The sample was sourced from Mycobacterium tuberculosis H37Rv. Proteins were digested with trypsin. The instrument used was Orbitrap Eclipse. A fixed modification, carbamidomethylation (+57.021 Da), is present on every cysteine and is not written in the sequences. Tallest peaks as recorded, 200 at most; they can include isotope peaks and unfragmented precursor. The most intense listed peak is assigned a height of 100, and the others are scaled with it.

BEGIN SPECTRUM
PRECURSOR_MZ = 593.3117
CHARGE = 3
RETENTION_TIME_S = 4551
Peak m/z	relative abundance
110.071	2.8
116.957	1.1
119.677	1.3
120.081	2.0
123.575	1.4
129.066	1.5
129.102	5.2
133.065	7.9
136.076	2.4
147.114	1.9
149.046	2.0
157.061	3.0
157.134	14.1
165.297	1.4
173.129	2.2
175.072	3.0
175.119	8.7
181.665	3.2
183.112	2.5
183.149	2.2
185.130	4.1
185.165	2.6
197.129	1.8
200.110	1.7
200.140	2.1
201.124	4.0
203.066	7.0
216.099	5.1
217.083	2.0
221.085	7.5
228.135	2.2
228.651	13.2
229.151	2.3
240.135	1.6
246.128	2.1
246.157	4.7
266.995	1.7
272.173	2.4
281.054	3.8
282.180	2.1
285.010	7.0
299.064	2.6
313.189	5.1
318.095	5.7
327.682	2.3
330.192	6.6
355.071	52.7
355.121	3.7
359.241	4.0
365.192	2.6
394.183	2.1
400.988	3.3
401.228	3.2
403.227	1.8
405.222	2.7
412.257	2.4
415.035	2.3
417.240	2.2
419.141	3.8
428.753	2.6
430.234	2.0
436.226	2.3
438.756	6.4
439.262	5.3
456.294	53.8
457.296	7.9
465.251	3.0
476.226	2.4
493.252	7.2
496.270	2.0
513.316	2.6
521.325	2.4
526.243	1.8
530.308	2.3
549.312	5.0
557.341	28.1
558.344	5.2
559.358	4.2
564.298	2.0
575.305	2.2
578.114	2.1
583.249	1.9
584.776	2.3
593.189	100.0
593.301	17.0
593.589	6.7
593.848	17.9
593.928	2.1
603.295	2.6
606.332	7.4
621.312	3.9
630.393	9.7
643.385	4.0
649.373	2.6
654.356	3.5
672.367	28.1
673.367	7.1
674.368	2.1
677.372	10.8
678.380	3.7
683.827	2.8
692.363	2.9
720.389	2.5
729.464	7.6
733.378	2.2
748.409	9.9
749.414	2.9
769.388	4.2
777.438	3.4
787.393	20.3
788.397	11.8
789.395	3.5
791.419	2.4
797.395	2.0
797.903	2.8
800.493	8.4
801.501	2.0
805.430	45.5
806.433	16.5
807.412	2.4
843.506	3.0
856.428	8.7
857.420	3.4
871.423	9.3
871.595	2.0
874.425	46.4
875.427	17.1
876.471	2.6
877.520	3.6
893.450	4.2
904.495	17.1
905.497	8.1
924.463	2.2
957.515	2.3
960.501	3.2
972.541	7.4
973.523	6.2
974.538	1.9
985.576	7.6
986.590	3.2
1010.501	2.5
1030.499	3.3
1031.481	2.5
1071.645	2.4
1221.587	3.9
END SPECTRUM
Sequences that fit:
#1 AIQVHGAAGVSDDTPLAR	99%
Modified residues: none; Calculated mass: 1776.9119 Da; Precursor mass error: +0.8 ppm; Bonds covered: 16 of 17; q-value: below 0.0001; From protein: Probable acyl-CoA dehydrogenase FadE2 (fadE2, P96831); Protein positions: 351-368; Protein's organism: Mycobacterium tuberculosis; Order taken from the database: A1-I2
Labelled peaks: 456.294 [y4], 874.425 [y8], 805.430 [b9], 672.367 [y6], 557.341 [y5], 787.393 [y7], 904.495 [b10], 875.427 [y8 isotope], 806.433 [b9 isotope], 157.134 [a2], 228.651 [y4^2], 788.397 [y7 isotope], 677.372 [b7], 748.409 [b8], 856.428 [y8-H2O], 175.119 [y1], 905.497 [b10 isotope], 457.296 [y4 isotope], 606.332 [b6], 673.367 [y6 isotope], 203.066 [internal SD], 973.523 [b11-H2O], 318.095 [internal SDD], 558.344 [y5 isotope], 313.189 [b3], 549.312 [b5], 246.157 [y2], 769.388 [y7-H2O], 185.130 [b2], 359.241 [y3], 1221.587 [b13], 419.141 [internal SDDT], 678.380 [b7 isotope], 654.356 [y6-H2O], 789.395 [y7 2nd isotope], 777.438 [a9], 175.072 [internal SD-CO], 749.414 [b8 isotope], 110.071 [immonium H], 797.903 [y16^2 isotope], 649.373 [a7], 365.192 [internal QVH], 412.257 [b4], 229.151 [y4^2 isotope], 327.682 [y6-H2O^2], 733.378 [y15^2], 228.135 [internal QV], 282.180 [internal PLA], 200.140 [internal QV-CO], 674.368 [y6 2nd isotope], 217.083 [internal DT], 797.395 [y16^2], 496.270 [b11^2], 129.066 [internal GA]